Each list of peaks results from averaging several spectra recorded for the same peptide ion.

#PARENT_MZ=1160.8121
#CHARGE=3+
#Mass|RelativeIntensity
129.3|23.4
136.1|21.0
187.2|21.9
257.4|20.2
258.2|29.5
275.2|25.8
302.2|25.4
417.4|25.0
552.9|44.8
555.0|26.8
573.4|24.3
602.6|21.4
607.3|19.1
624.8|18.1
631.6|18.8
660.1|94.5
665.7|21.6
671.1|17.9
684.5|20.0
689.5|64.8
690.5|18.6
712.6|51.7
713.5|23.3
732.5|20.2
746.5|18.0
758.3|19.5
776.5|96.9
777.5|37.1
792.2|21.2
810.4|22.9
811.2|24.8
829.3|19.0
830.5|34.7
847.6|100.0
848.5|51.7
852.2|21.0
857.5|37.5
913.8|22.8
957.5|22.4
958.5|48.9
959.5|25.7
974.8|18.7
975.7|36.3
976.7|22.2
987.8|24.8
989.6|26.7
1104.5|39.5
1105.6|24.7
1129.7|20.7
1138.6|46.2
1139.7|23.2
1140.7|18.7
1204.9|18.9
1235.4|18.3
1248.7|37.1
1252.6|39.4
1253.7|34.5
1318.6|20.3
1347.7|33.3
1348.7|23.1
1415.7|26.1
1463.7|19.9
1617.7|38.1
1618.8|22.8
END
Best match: GSPPVHGEEN[Deamidated]EDVDADDVSDYNYQASGNQDQK (0.75) / GSPPVHGEENEDVDADDVSDYN[Deamidated]YQASGNQDQK (0.15)
The site of the modification is ambiguous.
Assigned peaks under the best match:
136.1	imm(Y)
258.2	y2-NH3
275.2	y2
689.5	y6
690.5	y6 M+1
732.5	b14²⁺
776.5	y7
777.5	y7 M+1
830.5	y8-NH3
847.6	y8
848.5	y8 M+1
957.5	y9-H2O
958.5	y9-NH3
959.5	y9-NH3 M+1
975.7	y9
976.7	y9 M+1
1138.6	y10
1139.7	y10 M+1
1252.6	y11
1415.7	y12
1463.7	b14
1617.7	y14
1618.8	y14 M+1

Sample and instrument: This sample is of Zea mays origin. The data were collected using HCD fragmentation. Expect fragment mass errors of up to 0.5 m/z.